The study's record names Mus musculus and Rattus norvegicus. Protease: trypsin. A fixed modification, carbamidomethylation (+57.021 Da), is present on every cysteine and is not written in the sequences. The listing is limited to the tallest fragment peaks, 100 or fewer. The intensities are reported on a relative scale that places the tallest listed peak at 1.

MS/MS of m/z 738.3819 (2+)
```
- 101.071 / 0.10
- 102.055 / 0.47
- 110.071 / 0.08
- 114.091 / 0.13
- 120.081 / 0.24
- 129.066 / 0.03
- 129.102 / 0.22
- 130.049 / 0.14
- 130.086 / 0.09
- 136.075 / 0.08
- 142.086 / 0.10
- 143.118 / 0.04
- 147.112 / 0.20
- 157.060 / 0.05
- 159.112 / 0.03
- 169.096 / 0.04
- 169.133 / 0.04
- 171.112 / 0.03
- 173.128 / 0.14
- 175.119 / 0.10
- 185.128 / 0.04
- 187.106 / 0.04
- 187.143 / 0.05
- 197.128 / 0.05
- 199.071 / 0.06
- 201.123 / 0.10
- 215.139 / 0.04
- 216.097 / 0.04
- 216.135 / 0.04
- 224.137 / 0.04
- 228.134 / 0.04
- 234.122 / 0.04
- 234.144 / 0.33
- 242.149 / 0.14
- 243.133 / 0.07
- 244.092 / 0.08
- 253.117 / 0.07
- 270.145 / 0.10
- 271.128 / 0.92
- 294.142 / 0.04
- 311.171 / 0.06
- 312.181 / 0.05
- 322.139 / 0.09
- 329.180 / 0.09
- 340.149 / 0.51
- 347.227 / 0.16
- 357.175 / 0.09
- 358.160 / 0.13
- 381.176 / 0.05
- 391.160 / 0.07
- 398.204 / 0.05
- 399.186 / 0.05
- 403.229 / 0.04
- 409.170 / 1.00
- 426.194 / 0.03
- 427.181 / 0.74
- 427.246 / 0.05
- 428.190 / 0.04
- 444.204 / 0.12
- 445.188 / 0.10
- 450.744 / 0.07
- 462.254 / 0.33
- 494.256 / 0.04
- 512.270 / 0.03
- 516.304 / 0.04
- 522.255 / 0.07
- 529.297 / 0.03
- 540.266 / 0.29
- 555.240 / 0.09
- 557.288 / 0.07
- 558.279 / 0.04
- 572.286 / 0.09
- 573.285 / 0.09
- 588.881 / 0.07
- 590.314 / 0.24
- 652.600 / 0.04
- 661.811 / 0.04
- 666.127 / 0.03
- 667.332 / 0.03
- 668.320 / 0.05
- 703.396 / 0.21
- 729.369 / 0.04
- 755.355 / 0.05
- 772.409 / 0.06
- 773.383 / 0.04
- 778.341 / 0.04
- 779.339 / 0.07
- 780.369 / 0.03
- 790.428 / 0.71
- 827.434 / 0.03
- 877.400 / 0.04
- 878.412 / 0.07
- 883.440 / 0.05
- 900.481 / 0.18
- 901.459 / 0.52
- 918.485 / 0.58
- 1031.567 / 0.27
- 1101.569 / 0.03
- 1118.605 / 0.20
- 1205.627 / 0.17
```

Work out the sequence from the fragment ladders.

Precursor m/z 738.3819, charge 2+, neutral mass 1474.749 Da.

y series, C-terminal end first, starting from the mass of water plus a proton (19.018):
y1 147.112: +128.094 = K
y2 234.144: +87.032 = S
y3 347.227: +113.083 = L/I
y4 462.254: +115.027 = D
y5 590.314: +128.060 = Q
y6 703.396: +113.082 = L/I
y7 790.428: +87.032 = S
y8 918.485: +128.057 = Q
y9 1031.567: +113.082 = L/I
y10 1118.605: +87.038 = S
y11 1205.627: +87.022 = S
MH+ minus the last y ion: 270.13 = a gap that fits N + R (order open)

b ions: N-terminus first, starting mass one proton (1.007):
b1 142.086: +141.079 = L/I with the terminal +27.99
b2 271.128: +129.042 = E
b3 358.160: +87.032 = S
b4 445.188: +87.028 = S
b5 558.279: +113.091 = L/I

Spectrum assigned to [+27.9949]-IESSIQSLQDLSK (calc. 1474.752 Da). Note that the steps do not separate L from I.

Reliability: high
Assignments:
mz,ion
101.071,immonium Q
102.055,immonium E
114.091,a1
129.102,y1-H2O
130.086,y1-NH3
142.086,b1
147.112,y1
173.128,int(SI-CO)
201.123,int(SI)
216.097,int(QS)
216.135,y2-H2O
234.144,y2
242.149,int(IQ)
243.133,a2
244.092,int(QD)
253.117,b2-H2O
271.128,b2
311.171,int(SIQ-H2O)
329.180,int(SIQ)
340.149,b3-H2O
347.227,y3
357.175,int(LQD)
358.160,b3
427.181,b4-H2O
428.190,b4-H2O isotope
444.204,int(SLQD)
445.188,b4
450.744,y8-H2O 2+
462.254,y4
540.266,b5-H2O
558.279,b5
573.285,y5-NH3
590.314,y5
668.320,b6-H2O
703.396,y6
729.369,prec-H2O 2+
755.355,b7-H2O
772.409,y7-H2O
790.428,y7
900.481,y8-H2O
901.459,y8-NH3
918.485,y8
1031.567,y9
1101.569,y10-NH3
1118.605,y10
1205.627,y11